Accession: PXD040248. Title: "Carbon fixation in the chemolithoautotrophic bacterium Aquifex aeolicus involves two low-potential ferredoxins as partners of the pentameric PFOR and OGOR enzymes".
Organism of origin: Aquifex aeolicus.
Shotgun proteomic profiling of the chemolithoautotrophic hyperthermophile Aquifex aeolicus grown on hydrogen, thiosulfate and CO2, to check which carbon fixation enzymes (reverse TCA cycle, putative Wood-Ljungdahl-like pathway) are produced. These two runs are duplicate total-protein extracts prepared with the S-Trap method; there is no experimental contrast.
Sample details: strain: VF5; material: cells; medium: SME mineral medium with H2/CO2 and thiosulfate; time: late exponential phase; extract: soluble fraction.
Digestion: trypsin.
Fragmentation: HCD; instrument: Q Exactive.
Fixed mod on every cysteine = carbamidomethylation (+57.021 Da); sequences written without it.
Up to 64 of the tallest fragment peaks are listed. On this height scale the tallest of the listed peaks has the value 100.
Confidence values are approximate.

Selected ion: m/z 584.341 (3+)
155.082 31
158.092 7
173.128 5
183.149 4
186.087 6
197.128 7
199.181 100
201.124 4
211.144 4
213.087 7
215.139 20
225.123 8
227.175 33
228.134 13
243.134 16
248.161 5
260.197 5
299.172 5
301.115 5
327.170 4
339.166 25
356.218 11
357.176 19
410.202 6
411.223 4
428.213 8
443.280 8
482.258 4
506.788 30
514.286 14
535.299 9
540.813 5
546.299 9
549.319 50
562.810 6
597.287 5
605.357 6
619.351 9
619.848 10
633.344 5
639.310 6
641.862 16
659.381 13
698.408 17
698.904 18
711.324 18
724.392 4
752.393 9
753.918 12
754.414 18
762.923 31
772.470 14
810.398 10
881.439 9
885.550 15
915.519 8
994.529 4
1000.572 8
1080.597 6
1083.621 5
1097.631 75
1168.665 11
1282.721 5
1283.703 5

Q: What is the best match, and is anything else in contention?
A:
1. LIELNAPDIIIRNEK 99%

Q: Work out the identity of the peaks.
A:
y4	546.299
y5	659.381
y6	772.470
y7	885.550
y7(2+)	443.280
y8	1000.572
y9	1097.631
y9(2+)	549.319
y10	1168.665
y11	1282.721
y11(2+)	641.862
y12(2+)	698.408
y13(2+)	762.923
b2	227.175
b3	356.218
y9-NH3	1080.597
y11-NH3(2+)	633.344
y13-H2O(2+)	753.918
y13-NH3(2+)	754.414
a2	199.181
internal NA-CO	158.092
internal NA	186.087
internal PD	213.087
internal IE-CO	215.139
internal IE-H2O	225.123
internal LN	228.134
internal IE	243.134
internal LNA	299.172
internal ELN-H2O	339.166
internal ELN	357.176
internal ELNA	428.213
y12(2+)+i	698.904

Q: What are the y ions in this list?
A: y4, y5, y6, y7, y8, y9, y10, y11, y12 and y13.

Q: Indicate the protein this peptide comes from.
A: DNA-directed RNA polymerase subunit beta' (rpoC, O67763), residues 413 to 427.

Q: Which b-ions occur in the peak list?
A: b2 and b3.

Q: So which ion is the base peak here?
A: That peak, m/z 199.181, is a2: the first 2 residues (LI), charge 1+, minus CO.